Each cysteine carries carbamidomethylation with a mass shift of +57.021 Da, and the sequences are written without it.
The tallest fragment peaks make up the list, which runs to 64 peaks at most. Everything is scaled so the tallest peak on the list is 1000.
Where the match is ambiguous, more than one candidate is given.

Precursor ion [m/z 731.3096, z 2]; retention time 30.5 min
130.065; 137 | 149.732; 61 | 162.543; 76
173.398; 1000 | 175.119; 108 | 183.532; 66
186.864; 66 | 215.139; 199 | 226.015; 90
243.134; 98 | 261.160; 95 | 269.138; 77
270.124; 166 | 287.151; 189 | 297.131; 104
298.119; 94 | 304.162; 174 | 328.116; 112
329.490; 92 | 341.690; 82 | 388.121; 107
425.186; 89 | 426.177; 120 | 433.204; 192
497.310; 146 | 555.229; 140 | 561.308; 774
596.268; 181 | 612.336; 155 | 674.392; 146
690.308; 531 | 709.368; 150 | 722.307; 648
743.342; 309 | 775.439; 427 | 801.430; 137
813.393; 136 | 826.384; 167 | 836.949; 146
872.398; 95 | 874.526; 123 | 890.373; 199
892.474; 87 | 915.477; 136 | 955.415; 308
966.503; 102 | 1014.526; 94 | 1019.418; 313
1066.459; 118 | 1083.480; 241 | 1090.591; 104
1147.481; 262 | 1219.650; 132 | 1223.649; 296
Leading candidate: QWQEM(ox)FYEER (confidence 0.99)
Chemical formula: C65H88N16O21S
Calculated monoisotopic mass: 1460.6031 Da
Intensity explained: 34%
Backbone bonds with an ion: 8 of 9
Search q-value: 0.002
Source protein: Acetolactate synthase (ilvB1, A0A0D8FW45)
Protein's organism: Ferrimicrobium acidiphilum
Measured neutral mass: 1460.605 Da
Matched peaks:
- 722.307: precursor-H2O(2+)
- 1019.418: y7
- 743.342: y5
- 955.415: y7-CH4SO
- 1147.481: y8
- 1083.480: y8-CH4SO
- 890.373: y6
- 433.204: y3
- 287.151: a2
- 596.268: y4
- 304.162: y2
- 555.229: b4-NH3
- 426.177: b3-NH3
- 175.119: y1
- 297.131: b2-H2O
- 298.119: b2-NH3

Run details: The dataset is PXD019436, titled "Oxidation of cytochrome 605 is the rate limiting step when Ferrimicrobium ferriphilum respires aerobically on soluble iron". The sample was prepared from Ferrimicrobium acidiphilum DSM 19497. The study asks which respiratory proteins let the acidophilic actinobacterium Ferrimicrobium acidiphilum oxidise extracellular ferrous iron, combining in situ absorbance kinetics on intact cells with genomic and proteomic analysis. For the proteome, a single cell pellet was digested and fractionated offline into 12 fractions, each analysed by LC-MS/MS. Conditions of this sample: run type: fraction series; strain: DSM 19497; material: cells; fraction: basic reverse phase fraction 05. The digestion used trypsin. The instrument in this experiment was Orbitrap Fusion; ions were fragmented by HCD.